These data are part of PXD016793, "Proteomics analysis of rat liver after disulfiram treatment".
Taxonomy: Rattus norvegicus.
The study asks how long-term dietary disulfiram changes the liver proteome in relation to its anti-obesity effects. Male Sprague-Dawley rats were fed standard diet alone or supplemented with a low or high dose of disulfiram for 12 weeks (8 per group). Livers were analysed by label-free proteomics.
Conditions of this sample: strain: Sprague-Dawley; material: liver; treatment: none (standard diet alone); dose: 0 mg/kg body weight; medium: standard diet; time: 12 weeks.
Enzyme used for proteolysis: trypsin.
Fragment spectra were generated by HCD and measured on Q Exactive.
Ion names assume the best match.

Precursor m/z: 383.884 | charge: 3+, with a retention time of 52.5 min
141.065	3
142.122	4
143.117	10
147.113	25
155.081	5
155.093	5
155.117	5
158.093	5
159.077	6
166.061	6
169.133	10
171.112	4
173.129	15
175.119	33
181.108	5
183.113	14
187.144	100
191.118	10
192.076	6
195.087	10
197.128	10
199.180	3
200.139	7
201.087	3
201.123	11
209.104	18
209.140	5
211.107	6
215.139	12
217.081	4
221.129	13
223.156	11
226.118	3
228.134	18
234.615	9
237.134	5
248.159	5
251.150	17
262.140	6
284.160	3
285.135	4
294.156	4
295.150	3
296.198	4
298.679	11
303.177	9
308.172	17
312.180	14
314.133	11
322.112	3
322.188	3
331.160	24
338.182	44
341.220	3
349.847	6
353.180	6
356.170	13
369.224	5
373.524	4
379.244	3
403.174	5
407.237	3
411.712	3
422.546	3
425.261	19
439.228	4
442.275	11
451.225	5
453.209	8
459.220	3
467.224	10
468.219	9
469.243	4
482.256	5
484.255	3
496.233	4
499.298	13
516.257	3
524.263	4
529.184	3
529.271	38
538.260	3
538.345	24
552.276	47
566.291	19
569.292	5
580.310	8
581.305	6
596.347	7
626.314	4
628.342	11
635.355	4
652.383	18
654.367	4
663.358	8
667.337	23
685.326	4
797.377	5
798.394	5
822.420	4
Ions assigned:
175.12 → y1
303.18 → y2
529.27 → y4
628.34 → y5
822.42 → y7
411.71 → y7++
215.14 → b2
158.09 → y1-NH3
197.13 → b2-H2O
187.14 → a2
294.16 → GHV internal
308.17 → IGH internal
407.24 → IGHV internal
Top hit: TLIGHVPEQR (prob. 99%)
PTMs: none
Matched intensity: 25%